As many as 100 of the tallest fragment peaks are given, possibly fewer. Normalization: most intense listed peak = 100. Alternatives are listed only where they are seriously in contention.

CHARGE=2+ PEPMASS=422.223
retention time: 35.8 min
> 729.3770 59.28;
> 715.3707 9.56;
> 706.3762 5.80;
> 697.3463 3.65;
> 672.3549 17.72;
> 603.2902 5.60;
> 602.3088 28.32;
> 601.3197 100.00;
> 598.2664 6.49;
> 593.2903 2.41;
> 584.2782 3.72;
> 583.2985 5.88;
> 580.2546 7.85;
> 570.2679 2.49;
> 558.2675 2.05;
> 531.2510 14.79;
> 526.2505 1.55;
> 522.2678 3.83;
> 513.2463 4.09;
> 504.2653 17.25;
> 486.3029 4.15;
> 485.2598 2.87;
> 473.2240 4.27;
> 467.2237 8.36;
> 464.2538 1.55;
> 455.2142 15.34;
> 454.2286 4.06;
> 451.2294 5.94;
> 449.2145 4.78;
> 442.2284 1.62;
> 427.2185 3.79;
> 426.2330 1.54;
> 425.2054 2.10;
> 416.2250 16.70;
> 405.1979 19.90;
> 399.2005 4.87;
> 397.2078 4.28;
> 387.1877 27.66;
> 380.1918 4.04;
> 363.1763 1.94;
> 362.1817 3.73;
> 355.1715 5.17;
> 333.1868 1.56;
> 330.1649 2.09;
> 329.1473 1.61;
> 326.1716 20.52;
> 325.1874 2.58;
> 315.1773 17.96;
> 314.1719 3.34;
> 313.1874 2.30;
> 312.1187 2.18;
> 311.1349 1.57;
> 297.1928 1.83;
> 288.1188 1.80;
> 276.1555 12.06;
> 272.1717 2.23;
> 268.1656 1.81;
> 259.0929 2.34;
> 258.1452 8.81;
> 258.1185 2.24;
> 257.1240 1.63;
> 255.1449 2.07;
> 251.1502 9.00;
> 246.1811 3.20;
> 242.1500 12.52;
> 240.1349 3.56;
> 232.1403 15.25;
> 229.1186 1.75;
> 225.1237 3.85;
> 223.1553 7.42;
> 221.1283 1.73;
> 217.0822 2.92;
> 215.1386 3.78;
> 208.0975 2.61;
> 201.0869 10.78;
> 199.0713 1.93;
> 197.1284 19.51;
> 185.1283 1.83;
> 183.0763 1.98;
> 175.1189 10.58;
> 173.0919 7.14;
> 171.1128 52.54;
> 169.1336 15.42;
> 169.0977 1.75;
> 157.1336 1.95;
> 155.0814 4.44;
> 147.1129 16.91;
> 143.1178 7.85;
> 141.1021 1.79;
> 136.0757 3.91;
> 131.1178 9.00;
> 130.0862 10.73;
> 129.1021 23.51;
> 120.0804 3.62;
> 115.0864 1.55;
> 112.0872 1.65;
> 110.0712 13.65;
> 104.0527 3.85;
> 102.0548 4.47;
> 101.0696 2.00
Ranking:
#1 HLESMVK, 0.90
Modified residues: none; Molecular formula: C36H62N10O11S; Intensity explained: 17%; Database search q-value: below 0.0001
Marked peaks:
- 102.0548: immonium E
- 104.0527: immonium M
- 110.0712: immonium H
- 129.1021: y1-H2O
- 130.0862: y1-NH3
- 147.1129: y1
- 223.1553: a2
- 246.1811: y2
- 251.1502: b2
- 362.1817: b3-H2O
- 380.1918: b3
- 449.2145: b4-H2O
- 464.2538: y4
- 467.2237: b4
- 570.2679: a5
- 580.2546: b5-H2O
- 593.2903: y5
- 598.2664: b5
- 706.3762: y6
Likely interfering peptide: LGAPVEEK, 2+, precursor 421.73. Ions: b2 171.1128, b3 242.1500, y2 276.1555, y3 405.1979, y4 504.2653, y5 601.3197, y6 672.3549, y7 729.3770

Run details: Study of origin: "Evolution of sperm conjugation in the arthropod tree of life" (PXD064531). Sample conditions: organism: Cuerna striata; material: spermatostyles (pooled from several males); extract: SDS-PAGE gel slice, in-gel tryptic digest; fraction: gel slice 2. Digested with trypsin. Spectra were acquired on Orbitrap Fusion Lumos.